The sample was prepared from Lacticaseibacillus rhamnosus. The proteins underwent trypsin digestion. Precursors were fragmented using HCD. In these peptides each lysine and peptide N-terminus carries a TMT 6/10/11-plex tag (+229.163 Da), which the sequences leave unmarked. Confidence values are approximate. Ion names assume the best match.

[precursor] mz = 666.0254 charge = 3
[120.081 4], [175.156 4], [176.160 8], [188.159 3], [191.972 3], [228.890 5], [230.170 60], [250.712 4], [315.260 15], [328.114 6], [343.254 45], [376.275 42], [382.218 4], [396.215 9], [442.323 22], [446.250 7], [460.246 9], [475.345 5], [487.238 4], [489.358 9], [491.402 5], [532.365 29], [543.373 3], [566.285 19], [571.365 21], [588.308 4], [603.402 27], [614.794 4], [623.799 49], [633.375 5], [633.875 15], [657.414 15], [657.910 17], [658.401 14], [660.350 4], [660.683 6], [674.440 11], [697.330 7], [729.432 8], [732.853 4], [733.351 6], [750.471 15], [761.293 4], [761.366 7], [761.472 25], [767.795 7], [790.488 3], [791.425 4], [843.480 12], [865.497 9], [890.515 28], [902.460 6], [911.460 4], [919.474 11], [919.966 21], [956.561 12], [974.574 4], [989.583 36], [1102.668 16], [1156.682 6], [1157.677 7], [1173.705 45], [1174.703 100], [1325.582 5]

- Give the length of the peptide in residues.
  The peptide is 13 residues long.

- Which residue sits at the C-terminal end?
  Lysine, written K.

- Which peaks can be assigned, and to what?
  376.28 = y1+ +K | 475.35 = y2+ +V | 532.37 = y3+ +G | 603.40 = y4+ +A | 750.47 = y5+ +F | 865.50 = y6+ +D | 791.43 = b4+ | 396.22 = b4++ | 460.25 = b5++ +Q | 566.29 = b7++ +PD | 623.80 = b8++ +D | 697.33 = b9++ +F | 732.85 = b10++ +A | 761.37 = b11++ +G | 902.46 = b5-NH3+ | 614.79 = b8-H2O++ | 660.35 = p-NH3+++ | 328.11 = internal-PDD | 120.08 = imm(F) | 230.17 = whole tag | 660.68 = p-NH3+++ isotope | 733.35 = b10++ isotope

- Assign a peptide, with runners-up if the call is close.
  FREEQPDDFAGVK
Confidence: 0.99
Alternative assignments: n/a

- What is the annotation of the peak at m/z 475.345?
  The annotation at m/z 475.345 is y2+, which stands for the last 2 residues (VK), charge 1+.

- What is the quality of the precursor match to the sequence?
  We calculate m/z 666.0229, so the error is +3.8 ppm.